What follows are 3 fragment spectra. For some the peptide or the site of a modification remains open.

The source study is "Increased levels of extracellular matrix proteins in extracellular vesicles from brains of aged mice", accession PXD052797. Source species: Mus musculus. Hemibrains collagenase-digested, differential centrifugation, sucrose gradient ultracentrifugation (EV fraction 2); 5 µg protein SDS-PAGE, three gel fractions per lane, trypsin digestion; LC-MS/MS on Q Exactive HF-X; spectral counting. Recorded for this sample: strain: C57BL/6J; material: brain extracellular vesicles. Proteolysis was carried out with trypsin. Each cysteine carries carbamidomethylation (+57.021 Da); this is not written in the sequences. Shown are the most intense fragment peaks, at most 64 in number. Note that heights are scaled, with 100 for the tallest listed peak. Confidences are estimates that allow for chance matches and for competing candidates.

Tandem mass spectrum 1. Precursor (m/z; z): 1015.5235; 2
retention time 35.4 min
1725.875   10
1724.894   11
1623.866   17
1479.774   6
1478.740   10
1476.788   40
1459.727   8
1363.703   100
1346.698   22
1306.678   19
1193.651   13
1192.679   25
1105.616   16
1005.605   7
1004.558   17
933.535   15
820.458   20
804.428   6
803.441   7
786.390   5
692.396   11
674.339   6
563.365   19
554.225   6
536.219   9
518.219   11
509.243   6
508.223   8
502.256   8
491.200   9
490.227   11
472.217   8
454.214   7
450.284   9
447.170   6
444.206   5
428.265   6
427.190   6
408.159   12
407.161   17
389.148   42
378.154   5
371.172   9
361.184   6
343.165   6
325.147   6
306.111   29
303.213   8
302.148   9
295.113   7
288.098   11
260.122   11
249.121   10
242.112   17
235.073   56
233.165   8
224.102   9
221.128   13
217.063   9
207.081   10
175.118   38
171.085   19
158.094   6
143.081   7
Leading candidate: M[Oxidation]SATFIGNSTAIQELFKR
Probability: 98%
Fragment matches:
1725.875   10 (n/a)
1724.894   11 (n/a)
1623.866   17 (y14)
1479.774   6 (n/a)
1478.740   10 (n/a)
1476.788   40 (y13)
1459.727   8 (n/a)
1363.703   100 (n/a)
1346.698   22 (y12-NH3)
1306.678   19 (n/a)
1193.651   13 (n/a)
1192.679   25 (y10)
1105.616   16 (y9)
1005.605   7 (n/a)
1004.558   17 (n/a)
933.535   15 (y7)
820.458   20 (y6)
804.428   6 (n/a)
803.441   7 (y6-NH3)
786.390   5 (n/a)
692.396   11 (y5)
674.339   6 (n/a)
563.365   19 (y4)
554.225   6 (b5)
536.219   9 (b5-H2O)
518.219   11 (n/a)
509.243   6 (n/a)
508.223   8 (n/a)
502.256   8 (n/a)
491.200   9 (n/a)
490.227   11 (b5-CH4SO)
472.217   8 (n/a)
454.214   7 (n/a)
450.284   9 (y3)
447.170   6 (n/a)
444.206   5 (n/a)
428.265   6 (n/a)
427.190   6 (n/a)
408.159   12 (n/a)
407.161   17 (b4)
389.148   42 (b4-H2O)
378.154   5 (n/a)
371.172   9 (n/a)
361.184   6 (n/a)
343.165   6 (n/a)
325.147   6 (n/a)
306.111   29 (b3)
303.213   8 (y2)
302.148   9 (n/a)
295.113   7 (n/a)
288.098   11 (b3-H2O)
260.122   11 (int SAT)
249.121   10 (int TF)
242.112   17 (b3-CH4SO)
235.073   56 (b2)
233.165   8 (n/a)
224.102   9 (n/a)
221.128   13 (int TF-CO)
217.063   9 (b2-H2O)
207.081   10 (a2)
175.118   38 (y1)
171.085   19 (n/a)
158.094   6 (y1-NH3)
143.081   7 (n/a)

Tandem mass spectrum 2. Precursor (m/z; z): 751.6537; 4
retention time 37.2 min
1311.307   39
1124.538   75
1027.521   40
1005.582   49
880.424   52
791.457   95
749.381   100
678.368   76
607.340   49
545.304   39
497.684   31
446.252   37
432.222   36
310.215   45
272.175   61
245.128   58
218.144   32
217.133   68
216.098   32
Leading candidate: LPFKPTTPVIM[Oxidation]VGPGTGVAPFMGFIQER
Probability: 60%
Fragment matches:
1311.307   39 (n/a)
1124.538   75 (y9)
1027.521   40 (y8)
1005.582   49 (n/a)
880.424   52 (y7)
791.457   95 (n/a)
749.381   100 (y6)
678.368   76 (n/a)
607.340   49 (n/a)
545.304   39 (y4)
497.684   31 (n/a)
446.252   37 (n/a)
432.222   36 (y3)
310.215   45 (n/a)
272.175   61 (n/a)
245.128   58 (n/a)
218.144   32 (n/a)
217.133   68 (n/a)
216.098   32 (int GTG)

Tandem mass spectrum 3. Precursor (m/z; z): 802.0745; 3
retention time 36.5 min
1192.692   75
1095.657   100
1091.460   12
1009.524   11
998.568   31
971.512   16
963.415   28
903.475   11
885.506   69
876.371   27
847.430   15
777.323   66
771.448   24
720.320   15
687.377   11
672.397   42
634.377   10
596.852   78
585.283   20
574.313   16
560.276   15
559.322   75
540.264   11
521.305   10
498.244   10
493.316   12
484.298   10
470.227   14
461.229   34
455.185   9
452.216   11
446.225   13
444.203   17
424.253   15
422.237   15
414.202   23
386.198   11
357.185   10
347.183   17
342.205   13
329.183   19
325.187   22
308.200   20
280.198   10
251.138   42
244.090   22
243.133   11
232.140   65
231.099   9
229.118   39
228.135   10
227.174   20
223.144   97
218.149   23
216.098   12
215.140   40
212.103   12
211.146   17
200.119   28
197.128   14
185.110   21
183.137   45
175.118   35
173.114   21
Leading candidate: ELSGTIKEILGTAQSVGCNVDGR
Probability: 90%
Fragment matches:
1192.692   75 (n/a)
1095.657   100 (n/a)
1091.460   12 (n/a)
1009.524   11 (y19 2+)
998.568   31 (n/a)
971.512   16 (n/a)
963.415   28 (y9)
903.475   11 (n/a)
885.506   69 (n/a)
876.371   27 (n/a)
847.430   15 (n/a)
777.323   66 (y7)
771.448   24 (n/a)
720.320   15 (y6)
687.377   11 (n/a)
672.397   42 (n/a)
634.377   10 (n/a)
596.852   78 (n/a)
585.283   20 (n/a)
574.313   16 (n/a)
560.276   15 (y5)
559.322   75 (n/a)
540.264   11 (n/a)
521.305   10 (n/a)
498.244   10 (n/a)
493.316   12 (n/a)
484.298   10 (n/a)
470.227   14 (b5-H2O)
461.229   34 (n/a)
455.185   9 (n/a)
452.216   11 (n/a)
446.225   13 (n/a)
444.203   17 (n/a)
424.253   15 (n/a)
422.237   15 (n/a)
414.202   23 (n/a)
386.198   11 (n/a)
357.185   10 (n/a)
347.183   17 (n/a)
342.205   13 (n/a)
329.183   19 (n/a)
325.187   22 (n/a)
308.200   20 (n/a)
280.198   10 (n/a)
251.138   42 (n/a)
244.090   22 (n/a)
243.133   11 (b2)
232.140   65 (y2)
231.099   9 (n/a)
229.118   39 (n/a)
228.135   10 (n/a)
227.174   20 (n/a)
223.144   97 (n/a)
218.149   23 (n/a)
216.098   12 (n/a)
215.140   40 (a2)
212.103   12 (n/a)
211.146   17 (n/a)
200.119   28 (n/a)
197.128   14 (n/a)
185.110   21 (n/a)
183.137   45 (n/a)
175.118   35 (y1)
173.114   21 (n/a)